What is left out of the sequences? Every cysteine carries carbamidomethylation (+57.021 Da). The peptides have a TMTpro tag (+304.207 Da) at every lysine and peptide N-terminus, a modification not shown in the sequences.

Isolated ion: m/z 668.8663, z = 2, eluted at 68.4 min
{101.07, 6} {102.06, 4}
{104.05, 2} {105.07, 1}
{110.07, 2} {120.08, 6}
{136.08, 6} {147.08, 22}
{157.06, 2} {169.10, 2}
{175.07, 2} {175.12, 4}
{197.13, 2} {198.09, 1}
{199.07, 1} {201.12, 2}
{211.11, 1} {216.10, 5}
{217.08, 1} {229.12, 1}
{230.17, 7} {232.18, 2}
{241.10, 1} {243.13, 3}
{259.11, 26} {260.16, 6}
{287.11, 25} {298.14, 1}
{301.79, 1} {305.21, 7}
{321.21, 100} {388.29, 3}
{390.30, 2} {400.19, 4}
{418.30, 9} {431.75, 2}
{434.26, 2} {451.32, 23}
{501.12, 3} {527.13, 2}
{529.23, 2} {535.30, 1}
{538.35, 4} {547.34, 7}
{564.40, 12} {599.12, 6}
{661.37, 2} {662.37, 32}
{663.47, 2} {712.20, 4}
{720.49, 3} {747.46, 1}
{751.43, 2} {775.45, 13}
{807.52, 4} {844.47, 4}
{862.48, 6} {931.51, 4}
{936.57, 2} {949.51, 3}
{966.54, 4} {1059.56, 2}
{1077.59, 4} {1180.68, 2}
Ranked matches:
- IEDLSSQLQ 70%
- IEDLSSQIQ 30%
These differ only by I and L, which have the same mass.
Assigned peaks (first sequence): b3 662.37, y1 147.08, b4 775.45, b1 418.30, whole tag 305.21, b2 547.34, y2 260.16, imm. Q 101.07, b5 862.48, imm. E 102.06, b6-H2O 931.51, b5-H2O 844.47, b6 949.51, y2-NH3 243.13, b7-H2O 1059.56, a1 390.30, a4 747.46

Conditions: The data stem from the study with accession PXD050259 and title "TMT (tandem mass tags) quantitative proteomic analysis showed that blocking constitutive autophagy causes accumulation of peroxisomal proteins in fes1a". Organism of origin: Arabidopsis thaliana. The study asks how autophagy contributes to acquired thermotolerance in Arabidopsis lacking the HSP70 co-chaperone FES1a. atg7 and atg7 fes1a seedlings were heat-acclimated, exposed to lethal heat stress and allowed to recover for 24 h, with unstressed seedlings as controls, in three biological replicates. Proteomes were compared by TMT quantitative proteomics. Conditions of this sample: material: seedlings; medium: MS solid medium. Proteins were digested with trypsin. Instrument: Q Exactive HF, HCD.